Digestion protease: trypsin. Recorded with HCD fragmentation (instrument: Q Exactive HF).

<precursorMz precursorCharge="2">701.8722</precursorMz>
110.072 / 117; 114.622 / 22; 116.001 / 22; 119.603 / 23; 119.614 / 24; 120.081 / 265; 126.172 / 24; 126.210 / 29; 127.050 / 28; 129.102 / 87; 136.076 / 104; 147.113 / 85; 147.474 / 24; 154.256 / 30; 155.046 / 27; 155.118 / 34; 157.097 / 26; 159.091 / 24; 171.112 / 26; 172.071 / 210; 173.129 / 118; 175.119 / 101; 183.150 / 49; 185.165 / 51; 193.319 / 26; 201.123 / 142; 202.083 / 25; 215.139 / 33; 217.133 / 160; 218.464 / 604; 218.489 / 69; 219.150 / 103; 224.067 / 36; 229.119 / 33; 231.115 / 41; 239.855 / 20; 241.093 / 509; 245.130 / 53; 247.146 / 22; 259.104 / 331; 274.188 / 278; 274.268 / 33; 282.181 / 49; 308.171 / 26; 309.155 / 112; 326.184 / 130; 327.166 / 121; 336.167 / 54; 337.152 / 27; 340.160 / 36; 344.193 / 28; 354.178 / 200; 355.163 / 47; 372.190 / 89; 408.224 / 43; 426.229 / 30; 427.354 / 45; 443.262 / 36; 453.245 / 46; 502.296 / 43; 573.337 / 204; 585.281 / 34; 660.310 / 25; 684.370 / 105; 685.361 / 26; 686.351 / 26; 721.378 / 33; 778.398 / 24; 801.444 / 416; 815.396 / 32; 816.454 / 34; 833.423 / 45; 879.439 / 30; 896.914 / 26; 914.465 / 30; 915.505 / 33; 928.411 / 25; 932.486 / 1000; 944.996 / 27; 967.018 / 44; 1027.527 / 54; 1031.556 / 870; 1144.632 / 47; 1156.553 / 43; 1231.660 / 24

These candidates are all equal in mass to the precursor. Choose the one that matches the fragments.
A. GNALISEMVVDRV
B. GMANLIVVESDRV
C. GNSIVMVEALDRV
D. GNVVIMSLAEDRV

The peptide is GNSIVMVEALDRV (C).

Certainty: firm
Assignments:
b2-NH3 155.046
b2 172.071
SI-CO internal 173.129
SI internal 201.123
NS internal 202.083
VE internal 229.119
VM internal 231.115
b3-H2O 241.093
b3 259.104
y2 274.188
a4 344.193
b4-H2O 354.178
b4-NH3 355.163
b4 372.190
b5-H2O 453.245
y4 502.296
y5 573.337
b6-NH3 585.281
y6-H2O 684.370
y6-NH3 685.361
y7 801.444
y8-H2O 914.465
y8 932.486
y9 1031.556
y10 1144.632
y11 1231.660